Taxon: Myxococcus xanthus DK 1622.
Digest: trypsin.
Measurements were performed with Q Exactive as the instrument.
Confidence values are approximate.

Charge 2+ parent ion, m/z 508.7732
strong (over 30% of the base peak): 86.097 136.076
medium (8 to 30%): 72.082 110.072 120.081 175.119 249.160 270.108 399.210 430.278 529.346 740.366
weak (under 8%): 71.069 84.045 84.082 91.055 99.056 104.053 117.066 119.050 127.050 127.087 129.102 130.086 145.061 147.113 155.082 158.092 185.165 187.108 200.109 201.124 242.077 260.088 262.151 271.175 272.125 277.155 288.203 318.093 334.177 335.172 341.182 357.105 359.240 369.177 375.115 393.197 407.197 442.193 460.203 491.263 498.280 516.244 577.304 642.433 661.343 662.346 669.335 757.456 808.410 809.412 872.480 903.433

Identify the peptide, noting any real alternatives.
GSDDIVAALR
Estimated confidence: near certain, 99%

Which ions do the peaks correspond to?
72.082 → V immonium
86.097 → L/I immonium
117.066 → a2
127.050 → b2-H2O
145.061 → b2
158.092 → y1-NH3
175.119 → y1
242.077 → b3-H2O
260.088 → b3
271.175 → y2-NH3
288.203 → y2
318.093 → int(SDD)
357.105 → b4-H2O
359.240 → y3
375.115 → b4
430.278 → y4
529.346 → y5
642.433 → y6
757.456 → y7
872.480 → y8

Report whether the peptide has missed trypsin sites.
It has none.

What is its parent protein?
histidine kinase (MXAN_6688, Q1CXR8), residues 2 to 11.

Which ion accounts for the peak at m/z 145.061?
The peak at m/z 145.061 is the ion b2, which here means the first 2 residues (GS), charge 1+.

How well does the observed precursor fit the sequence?
The theoretical value, m/z 508.7722, yields a relative error of +2.0 ppm.